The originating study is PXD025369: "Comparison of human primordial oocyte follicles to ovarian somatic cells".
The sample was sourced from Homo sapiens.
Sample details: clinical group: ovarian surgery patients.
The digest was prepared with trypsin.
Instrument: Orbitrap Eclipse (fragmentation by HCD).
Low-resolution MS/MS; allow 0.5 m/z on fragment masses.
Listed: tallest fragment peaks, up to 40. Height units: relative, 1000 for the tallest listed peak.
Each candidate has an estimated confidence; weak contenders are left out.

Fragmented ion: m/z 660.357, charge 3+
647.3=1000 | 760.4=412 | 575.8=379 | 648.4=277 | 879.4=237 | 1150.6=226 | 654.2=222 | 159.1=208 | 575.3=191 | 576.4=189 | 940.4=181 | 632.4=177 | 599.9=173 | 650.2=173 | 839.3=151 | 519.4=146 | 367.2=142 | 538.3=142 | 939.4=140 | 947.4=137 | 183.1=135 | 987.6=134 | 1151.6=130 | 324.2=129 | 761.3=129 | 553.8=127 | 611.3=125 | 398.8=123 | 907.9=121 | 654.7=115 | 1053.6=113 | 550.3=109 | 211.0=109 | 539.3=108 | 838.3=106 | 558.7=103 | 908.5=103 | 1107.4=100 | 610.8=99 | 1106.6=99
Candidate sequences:
#1 EHAAQLTQLNILPGTSTGK (confidence 0.90)
Calculated mass: 1978.0484 Da; Bonds covered: 8 of 18; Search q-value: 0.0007; Protein match: Homeobox protein ARX (ARX, Q96QS3); Position in protein: 541-559; Neutral mass: 1978.049 Da; Stretches of unproven order: E1-L6, T7-Q8, G14-S16, T17-K19
Ions assigned:
y7²⁺	324.2
y6	550.3
b10²⁺	553.8
b11²⁺	610.8
y7	647.3
y7 M+1	648.4
b6	650.2
precursor-H2O³⁺	654.7
y8	760.4
y8 M+1	761.3
b16²⁺	838.3
b8	879.4
b18-NH3²⁺ or b18-H2O²⁺	908.5
y10	987.6
b10	1106.6